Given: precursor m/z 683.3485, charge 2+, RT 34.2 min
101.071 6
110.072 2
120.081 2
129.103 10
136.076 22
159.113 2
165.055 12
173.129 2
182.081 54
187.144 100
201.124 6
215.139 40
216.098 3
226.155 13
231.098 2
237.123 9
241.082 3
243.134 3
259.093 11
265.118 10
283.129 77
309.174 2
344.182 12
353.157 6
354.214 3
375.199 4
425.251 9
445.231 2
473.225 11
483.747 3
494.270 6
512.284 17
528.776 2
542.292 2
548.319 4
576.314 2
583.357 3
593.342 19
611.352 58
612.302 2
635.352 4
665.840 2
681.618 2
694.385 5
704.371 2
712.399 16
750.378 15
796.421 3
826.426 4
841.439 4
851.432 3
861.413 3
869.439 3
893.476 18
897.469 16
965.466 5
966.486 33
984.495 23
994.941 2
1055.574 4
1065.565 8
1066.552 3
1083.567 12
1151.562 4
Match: TLEEPKQASVTY
Assignment confidence: 99%
Formula: C60H96N14O22
Calculated monoisotopic mass: 1364.6824 Da
Mass error: +0.1 ppm
Share of listed intensity explained: 79%
Cleavages seen: 9 of 11
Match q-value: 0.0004
Protein match: Syndecan-3 (SDC3, O75056)
Species: Homo sapiens
Neutral mass: 1364.682 Da
Order not shown by the fragments: T1-L2, K6-Q7
Peaks accounted for: 182.081 = y1 | 283.129 = y2 | 796.421 = y7 | 893.476 = y8 | 1151.562 = y10 | 215.139 = b2 | 344.182 = b3 | 473.225 = b4 | 826.426 = b7 | 897.469 = b8 | 984.495 = b9 | 1083.567 = b10 | 542.292 = b10^2+ | 265.118 = y2-18 | 966.486 = b9-18 | 483.747 = b9-18^2+ | 1065.565 = b10-18 | 1066.552 = b10-17 | 187.144 = a2 | 445.231 = a4 | 1055.574 = a10 | 173.129 = int. VT-28 | 201.124 = int. VT | 226.155 = int. PK | 231.098 = int. EE-28 | 241.082 = int. EE-18 | 243.134 = int. LE | 259.093 = int. EE | 354.214 = int. PKQ | 425.251 = int. PKQA | 512.284 = int. PKQAS | 611.352 = int. PKQASV | 101.071 = imm(Q) | 136.076 = imm(Y)

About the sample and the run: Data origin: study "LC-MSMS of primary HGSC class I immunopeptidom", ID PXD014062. In terms of species, the sample is from Homo sapiens. The sample: material: ovarian tumor tissue; clinical group: high-grade serous ovarian carcinoma; extract: MHC class I immunoprecipitated peptides (W6/32). Peptides analyzed as is, no protease digest. Note that the instrument was Q Exactive HF.